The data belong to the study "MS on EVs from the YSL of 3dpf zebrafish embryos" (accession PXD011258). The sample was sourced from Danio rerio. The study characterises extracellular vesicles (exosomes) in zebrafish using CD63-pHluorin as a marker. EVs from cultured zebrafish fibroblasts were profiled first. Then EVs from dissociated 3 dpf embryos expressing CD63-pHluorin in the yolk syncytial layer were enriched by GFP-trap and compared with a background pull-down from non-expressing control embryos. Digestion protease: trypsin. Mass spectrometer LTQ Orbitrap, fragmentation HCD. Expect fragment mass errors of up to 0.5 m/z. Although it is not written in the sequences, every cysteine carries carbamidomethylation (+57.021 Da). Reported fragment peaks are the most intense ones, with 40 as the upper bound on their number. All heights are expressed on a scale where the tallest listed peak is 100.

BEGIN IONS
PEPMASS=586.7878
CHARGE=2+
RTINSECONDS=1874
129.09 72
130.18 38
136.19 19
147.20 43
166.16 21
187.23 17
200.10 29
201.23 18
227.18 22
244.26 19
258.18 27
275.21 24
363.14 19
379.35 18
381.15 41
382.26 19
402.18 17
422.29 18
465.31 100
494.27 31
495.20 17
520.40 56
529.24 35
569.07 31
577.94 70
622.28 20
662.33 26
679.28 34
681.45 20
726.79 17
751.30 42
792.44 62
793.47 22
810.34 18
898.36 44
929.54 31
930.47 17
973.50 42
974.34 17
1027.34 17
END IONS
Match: DQHLQEFQK
Match confidence: 99%
Mods: none | Formula: C51H77N15O17 | Bonds covered: 8 of 8 | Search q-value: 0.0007 | Measured neutral mass: 1171.561 Da | Termini: one end was not made by the enzyme | Residues whose order the peaks leave open: none
Peak identities:
129.09	y(1)-H2O
147.20	y(1)
227.18	b(2)-NH3
244.26	b(2)
258.18	y(2)-NH3
275.21	y(2)
363.14	b(3)-H2O
381.15	b(3)
422.29	y(3)
465.31	y(7)++
494.27	b(4)
529.24	y(8)++
577.94	prec-H2O++
622.28	b(5)
662.33	y(5)-NH3
679.28	y(5)
751.30	b(6)
792.44	y(6)
793.47	y(6) 13C
898.36	b(7)
929.54	y(7)
930.47	y(7) 13C